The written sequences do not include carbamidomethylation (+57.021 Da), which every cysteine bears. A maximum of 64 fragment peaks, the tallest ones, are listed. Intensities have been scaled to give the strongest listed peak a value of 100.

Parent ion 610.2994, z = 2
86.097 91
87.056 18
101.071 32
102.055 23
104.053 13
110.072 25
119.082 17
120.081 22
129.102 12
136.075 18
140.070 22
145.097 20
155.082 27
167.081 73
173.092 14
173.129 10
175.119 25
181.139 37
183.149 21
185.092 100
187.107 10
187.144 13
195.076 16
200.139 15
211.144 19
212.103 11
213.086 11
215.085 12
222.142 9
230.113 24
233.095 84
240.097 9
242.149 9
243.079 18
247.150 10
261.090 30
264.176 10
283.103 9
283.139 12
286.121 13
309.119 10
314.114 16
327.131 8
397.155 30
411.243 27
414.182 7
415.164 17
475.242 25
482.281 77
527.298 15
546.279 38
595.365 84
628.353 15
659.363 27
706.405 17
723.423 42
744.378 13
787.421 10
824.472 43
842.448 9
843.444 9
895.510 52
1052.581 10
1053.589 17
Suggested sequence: EMATQLAFM[Oxidation]R[Label:13C(6)]
Conf.: secure
PTMs: oxidation on M9 and a heavy SILAC label on R10; Molecular formula: C45[13C]6H84N14O16S2; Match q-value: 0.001; Protein's organism: Homo sapiens; Precursor neutral mass: 1218.584 Da; Stretches of unproven order: E1-M2, A3-T4, F8-M9
Annotated peaks: [(181.139, "y1"), (475.242, "y3"), (546.279, "y4"), (659.363, "y5"), (787.421, "y6"), (261.090, "b2"), (264.176, "y2-CH4SO"), (411.243, "y3-CH4SO"), (482.281, "y4-CH4SO"), (595.365, "y5-CH4SO"), (723.423, "y6-CH4SO"), (824.472, "y7-CH4SO"), (895.510, "y8-CH4SO"), (243.079, "b2-H2O"), (314.114, "b3-H2O"), (415.164, "b4-H2O"), (102.055, "a1"), (233.095, "a2"), (86.097, "immonium L/I"), (101.071, "immonium Q"), (104.053, "immonium M"), (120.081, "immonium F")]

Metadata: The biological source of the sample is Homo sapiens. Sample conditions: material: skin, inner arm (sun-protected); extract: cellular fraction (NaCl/CHAPS). Protein cleavage by trypsin. Which instrument? LTQ Orbitrap Velos.